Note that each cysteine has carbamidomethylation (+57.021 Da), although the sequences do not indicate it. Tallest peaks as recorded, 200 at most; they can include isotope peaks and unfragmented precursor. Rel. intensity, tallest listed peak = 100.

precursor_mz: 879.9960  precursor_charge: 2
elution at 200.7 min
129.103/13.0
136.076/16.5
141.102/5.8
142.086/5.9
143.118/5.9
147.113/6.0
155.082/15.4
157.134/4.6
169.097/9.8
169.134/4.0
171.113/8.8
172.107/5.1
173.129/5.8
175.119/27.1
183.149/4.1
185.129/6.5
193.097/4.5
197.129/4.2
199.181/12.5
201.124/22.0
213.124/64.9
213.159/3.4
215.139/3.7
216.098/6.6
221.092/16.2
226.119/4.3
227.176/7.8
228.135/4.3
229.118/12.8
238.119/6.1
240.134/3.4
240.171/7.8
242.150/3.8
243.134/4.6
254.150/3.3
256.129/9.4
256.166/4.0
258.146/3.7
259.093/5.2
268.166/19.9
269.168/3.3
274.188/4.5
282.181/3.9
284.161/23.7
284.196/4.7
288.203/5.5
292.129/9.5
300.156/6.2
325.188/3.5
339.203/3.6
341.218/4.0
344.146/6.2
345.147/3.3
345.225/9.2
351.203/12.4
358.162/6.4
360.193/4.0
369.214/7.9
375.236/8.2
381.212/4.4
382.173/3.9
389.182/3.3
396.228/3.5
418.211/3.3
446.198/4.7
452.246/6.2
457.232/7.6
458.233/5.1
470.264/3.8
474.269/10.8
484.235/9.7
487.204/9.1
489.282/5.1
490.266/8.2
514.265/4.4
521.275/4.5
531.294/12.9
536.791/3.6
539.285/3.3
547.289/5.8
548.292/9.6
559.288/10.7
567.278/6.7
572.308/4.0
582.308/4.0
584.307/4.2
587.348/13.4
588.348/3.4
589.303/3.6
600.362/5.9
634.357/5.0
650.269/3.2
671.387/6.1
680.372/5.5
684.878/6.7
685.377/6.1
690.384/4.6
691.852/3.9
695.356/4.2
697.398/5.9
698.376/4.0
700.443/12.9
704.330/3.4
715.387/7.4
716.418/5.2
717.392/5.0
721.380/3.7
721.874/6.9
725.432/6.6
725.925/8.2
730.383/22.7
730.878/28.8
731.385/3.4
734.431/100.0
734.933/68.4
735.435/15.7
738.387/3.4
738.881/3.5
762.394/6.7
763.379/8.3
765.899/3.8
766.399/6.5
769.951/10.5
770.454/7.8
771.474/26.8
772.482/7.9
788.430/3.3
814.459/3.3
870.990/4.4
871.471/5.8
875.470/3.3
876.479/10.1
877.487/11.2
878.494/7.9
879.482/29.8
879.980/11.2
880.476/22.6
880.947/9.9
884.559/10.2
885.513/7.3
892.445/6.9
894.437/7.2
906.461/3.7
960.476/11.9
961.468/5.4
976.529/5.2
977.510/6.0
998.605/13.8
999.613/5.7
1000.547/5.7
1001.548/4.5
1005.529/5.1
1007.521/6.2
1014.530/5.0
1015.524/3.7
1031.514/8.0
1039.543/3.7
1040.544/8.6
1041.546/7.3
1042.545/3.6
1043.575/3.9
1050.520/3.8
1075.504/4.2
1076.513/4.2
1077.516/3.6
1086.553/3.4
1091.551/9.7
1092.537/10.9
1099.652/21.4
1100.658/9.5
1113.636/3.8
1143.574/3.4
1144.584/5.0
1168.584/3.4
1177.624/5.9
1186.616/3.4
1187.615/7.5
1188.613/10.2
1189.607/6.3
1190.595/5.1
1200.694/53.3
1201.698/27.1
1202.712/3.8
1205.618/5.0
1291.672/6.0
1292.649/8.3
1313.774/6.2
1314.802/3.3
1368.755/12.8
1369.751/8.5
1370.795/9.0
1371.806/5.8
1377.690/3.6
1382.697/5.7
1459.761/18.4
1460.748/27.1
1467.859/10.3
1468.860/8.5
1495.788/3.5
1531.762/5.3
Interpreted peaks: y1 at 175.119; y2 at 274.188; y3 at 345.225; y4 at 474.269; y5 at 587.348; y6 at 700.443; y7 at 771.474; y8 at 884.559; y9 at 998.605; y10 at 1099.652; y11 at 1200.694; y12 at 1313.774; y13 at 1370.795; y14 at 1467.859; y14²⁺ at 734.431; y15²⁺ at 769.951; b2 at 221.092; b3 at 292.129; b4 at 389.182; b5 at 446.198; b6 at 559.288; y14-H2O²⁺ at 725.432; y14-NH3²⁺ at 725.925; a2 at 193.097; a5 at 418.211; a6 at 531.294; precursor-H2O²⁺ at 870.990; precursor-NH3²⁺ at 871.471; internal GAP at 226.119; internal PGI at 268.166; internal EAV at 300.156; internal APGI at 339.203; internal PGIT at 369.214; internal PGITT at 470.264; internal PGITTN at 584.307; immonium Y at 136.076; internal PGI iso1 at 269.168; y5 iso1 at 588.348; y14²⁺ iso1 at 734.933; y14²⁺ iso2 at 735.435; y15²⁺ iso1 at 770.454; y7 iso1 at 772.482; y9 iso1 at 999.613; y10 iso1 at 1100.658; y11 iso1 at 1201.698; y11 iso2 at 1202.712; y13 iso1 at 1371.806; y14 iso1 at 1468.860
Suggested sequence: YGAPGITTNLALLEAVR - almost certain, 99%
Modifications: none
Calculated mass: 1757.9676 Da
Intensity explained: 37%
Bonds covered: 15 of 16
Order not fixed by the main ion series: Y1-G2

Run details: Digestion was done with trypsin. Tandem mass spectra were obtained on Q Exactive by means of HCD fragmentation.